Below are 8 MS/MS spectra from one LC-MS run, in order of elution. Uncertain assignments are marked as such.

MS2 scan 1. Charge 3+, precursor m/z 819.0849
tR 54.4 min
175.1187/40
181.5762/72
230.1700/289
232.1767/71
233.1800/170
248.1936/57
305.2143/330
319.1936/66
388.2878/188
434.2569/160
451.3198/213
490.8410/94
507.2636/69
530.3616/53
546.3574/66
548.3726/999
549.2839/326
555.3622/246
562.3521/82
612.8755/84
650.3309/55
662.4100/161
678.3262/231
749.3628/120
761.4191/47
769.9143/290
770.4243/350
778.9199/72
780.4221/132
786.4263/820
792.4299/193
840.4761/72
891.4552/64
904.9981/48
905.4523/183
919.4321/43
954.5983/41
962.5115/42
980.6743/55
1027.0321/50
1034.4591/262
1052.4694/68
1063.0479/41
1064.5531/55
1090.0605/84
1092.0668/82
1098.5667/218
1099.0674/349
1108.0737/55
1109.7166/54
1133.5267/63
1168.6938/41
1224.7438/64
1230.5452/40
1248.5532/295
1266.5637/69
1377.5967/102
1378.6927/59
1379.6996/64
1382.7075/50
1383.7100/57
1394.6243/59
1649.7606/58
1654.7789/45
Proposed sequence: (tmtpro)-EDEAS(ph)TDVDEK(tmtpro)PK(tmtpro) (prob. 0.60) or (tmtpro)-EDEAST(ph)DVDEK(tmtpro)PK(tmtpro) (prob. 0.40)
The doubt is over which residue is modified.
Protein match: Monocarboxylate transporter 1 (Slc16a1, P53986)
Neutral mass: 2454.233 Da
Fragment ions (best match): intact tag 305.2143; b_1 434.2569; y_1 451.3198; y_3^2+ 490.8410; y_2-H2O 530.3616; y_4-H2O^2+ 546.3574; y_2 548.3726; b_2 549.2839; y_4^2+ 555.3622; internal-EK(tmtpro) 562.3521; y_5^2+ 612.8755; a_3 650.3309; y_6^2+ 662.4100; b_3 678.3262; b_4 749.3628; parent-H3PO4^3+ 786.4263; y_10-H3PO4^2+ 840.4761; y_11-H3PO4^2+ 904.9981; b_11-H3PO4^2+ 905.4523; b_6-H3PO4 919.4321; y_12-H3PO4^2+ 962.5115; y_3 980.6743; b_7-H3PO4 1034.4591; y_4 1109.7166; b_8-H3PO4 1133.5267; y_5 1224.7438; b_9-H3PO4 1248.5532; b_10-H3PO4 1377.5967

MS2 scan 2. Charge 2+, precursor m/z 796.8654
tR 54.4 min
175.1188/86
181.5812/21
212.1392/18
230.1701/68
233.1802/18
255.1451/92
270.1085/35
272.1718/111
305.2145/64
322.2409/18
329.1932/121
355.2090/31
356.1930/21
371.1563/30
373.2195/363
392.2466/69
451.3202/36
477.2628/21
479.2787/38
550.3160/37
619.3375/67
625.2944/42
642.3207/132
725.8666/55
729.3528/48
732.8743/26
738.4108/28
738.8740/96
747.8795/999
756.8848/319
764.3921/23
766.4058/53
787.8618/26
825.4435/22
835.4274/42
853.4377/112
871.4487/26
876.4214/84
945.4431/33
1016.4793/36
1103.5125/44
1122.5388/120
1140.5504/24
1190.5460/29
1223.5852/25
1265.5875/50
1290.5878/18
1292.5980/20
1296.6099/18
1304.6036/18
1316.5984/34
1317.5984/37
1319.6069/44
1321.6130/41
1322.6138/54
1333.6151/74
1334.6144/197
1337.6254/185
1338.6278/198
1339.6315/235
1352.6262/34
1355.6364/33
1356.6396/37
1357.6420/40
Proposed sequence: (tmtpro)-SSAS(ph)FSPGDTPR (prob. 0.99)
Bond coverage: 9 of 11
Protein match: Coiled-coil domain-containing protein 88B (Ccdc88b, Q4QRL3)
Neutral mass: 1591.716 Da
Fragment ions: y_1 175.1188; y_2-NH3 255.1451; internal-PGD 270.1085; y_2 272.1718; intact tag 305.2145; y_3-H2O 355.2090; y_3-NH3 356.1930; internal-PGDT 371.1563; y_3 373.2195; b_1 392.2466; b_2 479.2787; b_3 550.3160; b_4-H3PO4 619.3375; y_6-NH3 625.2944; y_6 642.3207; y_7 729.3528; parent-H3PO4^2+ 747.8795; b_5-H3PO4 766.4058; parent-H2O^2+ 787.8618; b_6-H3PO4 853.4377; y_8 876.4214; y_9-H3PO4 945.4431; y_10-H3PO4 1016.4793; y_11-H3PO4 1103.5125; b_9-H3PO4 1122.5388; b_10-H3PO4 1223.5852

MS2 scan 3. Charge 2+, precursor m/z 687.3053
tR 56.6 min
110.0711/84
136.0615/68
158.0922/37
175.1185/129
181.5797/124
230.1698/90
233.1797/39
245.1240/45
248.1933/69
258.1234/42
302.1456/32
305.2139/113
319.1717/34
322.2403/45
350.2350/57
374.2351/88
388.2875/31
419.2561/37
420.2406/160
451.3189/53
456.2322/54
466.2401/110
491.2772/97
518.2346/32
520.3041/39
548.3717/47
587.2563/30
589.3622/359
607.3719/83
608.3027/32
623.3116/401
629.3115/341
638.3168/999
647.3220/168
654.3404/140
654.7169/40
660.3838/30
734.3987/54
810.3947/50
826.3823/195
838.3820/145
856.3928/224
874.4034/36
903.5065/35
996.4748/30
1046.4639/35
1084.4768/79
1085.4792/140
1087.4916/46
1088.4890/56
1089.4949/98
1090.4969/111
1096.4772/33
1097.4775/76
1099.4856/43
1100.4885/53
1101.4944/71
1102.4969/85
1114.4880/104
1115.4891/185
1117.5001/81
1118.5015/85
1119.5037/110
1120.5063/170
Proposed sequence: (tmtpro)-DAYSS(ph)FGSR (prob. 0.65) or (tmtpro)-DAYS(ph)SFGSR (prob. 0.35)
The doubt is over which residue is modified.
Neutral mass: 1372.596 Da
Fragment ions (best match): y_1-NH3 158.0922; y_1 175.1185; y_2-NH3 245.1240; y_3-NH3 302.1456; intact tag 305.2139; y_3 319.1717; b_1 420.2406; y_4 466.2401; b_2 491.2772; parent-H3PO4^2+ 638.3168; b_3 654.3404; b_5-H3PO4 810.3947; y_8-H3PO4 856.3928

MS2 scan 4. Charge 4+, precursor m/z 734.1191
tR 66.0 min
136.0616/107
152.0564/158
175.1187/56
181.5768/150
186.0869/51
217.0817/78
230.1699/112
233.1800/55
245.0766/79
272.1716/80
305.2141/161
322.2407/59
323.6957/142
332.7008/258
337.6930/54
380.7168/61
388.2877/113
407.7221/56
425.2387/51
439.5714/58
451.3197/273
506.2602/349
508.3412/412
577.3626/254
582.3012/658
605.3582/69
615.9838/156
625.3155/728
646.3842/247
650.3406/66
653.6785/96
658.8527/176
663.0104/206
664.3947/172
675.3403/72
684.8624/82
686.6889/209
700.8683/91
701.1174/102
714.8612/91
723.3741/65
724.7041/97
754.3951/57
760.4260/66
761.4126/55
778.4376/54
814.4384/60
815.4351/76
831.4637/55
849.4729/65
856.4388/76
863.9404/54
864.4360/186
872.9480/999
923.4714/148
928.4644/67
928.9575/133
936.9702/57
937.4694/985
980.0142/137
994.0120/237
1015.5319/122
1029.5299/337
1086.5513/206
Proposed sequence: (tmtpro)-RQAQQERDELADEIANSS(ph)GK(tmtpro) (prob. 0.98)
Bond coverage: 11 of 19
Protein match: Myosin-9 (Myh9, Q8VDD5)
Neutral mass: 2932.447 Da
Fragment ions: internal-AN 186.0869; internal-DE-CO 217.0817; internal-DE 245.0766; intact tag 305.2141; y_4-H3PO4^2+ 332.7008; y_6-H3PO4^2+ 425.2387; b_8^3+ 439.5714; y_1 451.3197; y_2 508.3412; y_3-H3PO4 577.3626; b_12^3+ 582.3012; b_13^3+ 625.3155; b_8-NH3^2+ 650.3406; b_8^2+ 658.8527; b_14^3+ 663.0104; y_4-H3PO4 664.3947; y_3 675.3403; b_15^3+ 686.6889; b_9-NH3^2+ 714.8612; b_9^2+ 723.3741; b_16^3+ 724.7041; y_5-H3PO4 778.4376; b_11^2+ 815.4351; y_6-H3PO4 849.4729; b_12-H2O^2+ 863.9404; b_12-NH3^2+ 864.4360; b_12^2+ 872.9480; b_13-H2O^2+ 928.4644; b_13-NH3^2+ 928.9575; b_13^2+ 937.4694; b_14^2+ 994.0120; b_15^2+ 1029.5299; b_16^2+ 1086.5513

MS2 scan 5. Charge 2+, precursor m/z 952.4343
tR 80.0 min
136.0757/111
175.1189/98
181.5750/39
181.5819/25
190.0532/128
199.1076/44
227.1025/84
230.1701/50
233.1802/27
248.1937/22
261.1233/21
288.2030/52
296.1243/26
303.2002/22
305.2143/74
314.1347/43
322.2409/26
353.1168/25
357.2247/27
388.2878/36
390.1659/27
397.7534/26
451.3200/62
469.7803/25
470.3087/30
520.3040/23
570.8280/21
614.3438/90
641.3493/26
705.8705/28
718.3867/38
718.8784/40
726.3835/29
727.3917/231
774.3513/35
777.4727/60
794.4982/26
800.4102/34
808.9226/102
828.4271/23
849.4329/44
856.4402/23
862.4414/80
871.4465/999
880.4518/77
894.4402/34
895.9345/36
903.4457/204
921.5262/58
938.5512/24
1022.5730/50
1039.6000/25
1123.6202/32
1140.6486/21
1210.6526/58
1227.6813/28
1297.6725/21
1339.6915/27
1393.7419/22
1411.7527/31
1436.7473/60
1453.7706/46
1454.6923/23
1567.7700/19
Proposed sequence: (ac)-M(ox)YPESTTGSPARLS(ph)LR (prob. 0.98)
Bond coverage: 5 of 15
Protein match: Voltage-gated potassium channel subunit beta-2 (Kcnab2, P62482)
Neutral mass: 1902.854 Da
Fragment ions: immonium Y 136.0757; y_1 175.1189; b_1 190.0532; y_2 288.2030; internal-PES-H2O 296.1243; internal-PES 314.1347; b_2 353.1168; y_3-H3PO4 357.2247; internal-YPE 390.1659; y_9-H3PO4^2+ 469.7803; y_4-H3PO4 470.3087; y_10-H3PO4^2+ 520.3040; y_11-H3PO4^2+ 570.8280; y_12-H3PO4^2+ 614.3438; y_14-H3PO4^2+ 727.3917; y_7-H3PO4 794.4982; y_15-H3PO4^2+ 808.9226; parent-H3PO4^2+ 903.4457; y_9-H3PO4 938.5512; y_10-H3PO4 1039.6000; y_11-H3PO4 1140.6486; y_12-H3PO4 1227.6813; y_14-H3PO4 1453.7706; y_13 1454.6923

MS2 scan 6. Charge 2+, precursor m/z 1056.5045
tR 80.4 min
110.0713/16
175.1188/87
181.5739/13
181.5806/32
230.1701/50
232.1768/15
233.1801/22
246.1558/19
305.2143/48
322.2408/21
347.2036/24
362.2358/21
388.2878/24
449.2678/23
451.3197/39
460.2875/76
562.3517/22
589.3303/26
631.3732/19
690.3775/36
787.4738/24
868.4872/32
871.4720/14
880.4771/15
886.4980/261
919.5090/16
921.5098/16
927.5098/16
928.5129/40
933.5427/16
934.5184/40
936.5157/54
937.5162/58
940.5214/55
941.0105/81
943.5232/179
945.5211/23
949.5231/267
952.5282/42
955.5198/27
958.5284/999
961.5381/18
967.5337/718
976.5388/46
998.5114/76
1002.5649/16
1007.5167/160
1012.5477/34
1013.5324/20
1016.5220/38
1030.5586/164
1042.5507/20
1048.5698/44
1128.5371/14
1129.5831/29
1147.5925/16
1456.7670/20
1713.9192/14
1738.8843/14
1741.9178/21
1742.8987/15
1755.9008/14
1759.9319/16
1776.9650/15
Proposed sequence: (tmtpro)-GSLS(ph)RSSS(ph)PVTELTAR (prob. 0.98)
Bond coverage: 10 of 15
Protein match: Serine/arginine repetitive matrix protein 2 (Srrm2, Q8BTI8)
Neutral mass: 2110.994 Da
Fragment ions: y_1 175.1188; y_2 246.1558; intact tag 305.2143; y_3 347.2036; b_1 362.2358; b_2 449.2678; y_4 460.2875; b_3 562.3517; y_5 589.3303; b_4-H3PO4 631.3732; y_6 690.3775; b_5-H3PO4 787.4738; y_8-H2O 868.4872; y_8 886.4980; y_9-H3PO4 955.5198; b_7-H3PO4 961.5381; parent-H3PO4^2+ 1007.5167; y_10-H3PO4 1042.5507; b_8-H3PO4 1128.5371; y_11-H3PO4 1129.5831

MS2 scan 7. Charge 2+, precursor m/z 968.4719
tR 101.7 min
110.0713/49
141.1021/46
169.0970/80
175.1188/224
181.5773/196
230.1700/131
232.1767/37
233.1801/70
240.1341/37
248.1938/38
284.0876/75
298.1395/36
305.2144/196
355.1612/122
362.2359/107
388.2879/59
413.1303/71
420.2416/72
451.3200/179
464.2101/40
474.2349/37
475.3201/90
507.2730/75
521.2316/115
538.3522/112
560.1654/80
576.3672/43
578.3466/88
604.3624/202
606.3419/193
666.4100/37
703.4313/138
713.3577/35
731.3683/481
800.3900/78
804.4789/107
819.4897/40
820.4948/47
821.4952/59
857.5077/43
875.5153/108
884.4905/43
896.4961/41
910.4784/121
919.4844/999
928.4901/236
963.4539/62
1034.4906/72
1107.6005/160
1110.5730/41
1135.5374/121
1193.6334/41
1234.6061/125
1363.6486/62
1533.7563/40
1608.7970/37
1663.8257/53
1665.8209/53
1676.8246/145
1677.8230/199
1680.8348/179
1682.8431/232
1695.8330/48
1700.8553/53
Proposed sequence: (tmtpro)-GLEVTAYS(ph)PLGSSDR (prob. 0.99)
Bond coverage: 10 of 14
Protein match: Aldo-keto reductase family 1 member A1 (Akr1a1, Q9JII6)
Neutral mass: 1934.929 Da
Fragment ions: y_1 175.1188; intact tag 305.2144; b_1 362.2359; y_4 464.2101; b_2 475.3201; y_5 521.2316; a_3 576.3672; b_3 604.3624; b_4 703.4313; y_7-H2O 713.3577; y_7 731.3683; y_8-H3PO4 800.3900; b_5 804.4789; b_6-H2O 857.5077; b_6 875.5153; parent-H3PO4^2+ 919.4844; y_9-H3PO4 963.4539; y_10-H3PO4 1034.4906; b_8-H3PO4 1107.6005; y_11-H3PO4 1135.5374; y_12-H3PO4 1234.6061; y_13-H3PO4 1363.6486

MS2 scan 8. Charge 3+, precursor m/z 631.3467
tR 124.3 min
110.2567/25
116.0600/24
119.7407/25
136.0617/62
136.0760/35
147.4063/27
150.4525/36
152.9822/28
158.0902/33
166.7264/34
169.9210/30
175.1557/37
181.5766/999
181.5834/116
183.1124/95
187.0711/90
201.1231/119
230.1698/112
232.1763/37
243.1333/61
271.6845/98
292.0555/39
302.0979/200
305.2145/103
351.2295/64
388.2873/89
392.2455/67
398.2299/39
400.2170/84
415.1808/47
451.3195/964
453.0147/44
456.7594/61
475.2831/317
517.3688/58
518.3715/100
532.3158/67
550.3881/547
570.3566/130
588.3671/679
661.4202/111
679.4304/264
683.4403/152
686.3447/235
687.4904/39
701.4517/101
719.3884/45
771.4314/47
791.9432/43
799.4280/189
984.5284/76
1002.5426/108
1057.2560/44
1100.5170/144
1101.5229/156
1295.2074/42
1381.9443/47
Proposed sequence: (tmtpro)-ST(ph)LLADDLEVK(tmtpro) (prob. 0.98)
Bond coverage: 7 of 10
Protein match: Protein EVI2B (Evi2b, Q8VD58)
Neutral mass: 1891.018 Da
Fragment ions: internal-AD 187.0711; internal-LE 243.1333; internal-ADD 302.0979; intact tag 305.2145; b_1 392.2455; internal-LADD 415.1808; y_1 451.3195; b_2-H3PO4 475.2831; y_2 550.3881; b_3-H3PO4 588.3671; y_3-H2O 661.4202; y_3 679.4304; b_3 686.3447; b_4-H3PO4 701.4517; a_4 771.4314; b_4 799.4280; b_7-H3PO4 1002.5426; b_7 1100.5170; b_7 M+1 1101.5229

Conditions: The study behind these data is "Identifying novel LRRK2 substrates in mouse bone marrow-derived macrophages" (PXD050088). Taxonomy: Mus musculus. Proteolysis: trypsin. The instrument in this experiment was Orbitrap Eclipse; ions were fragmented by HCD.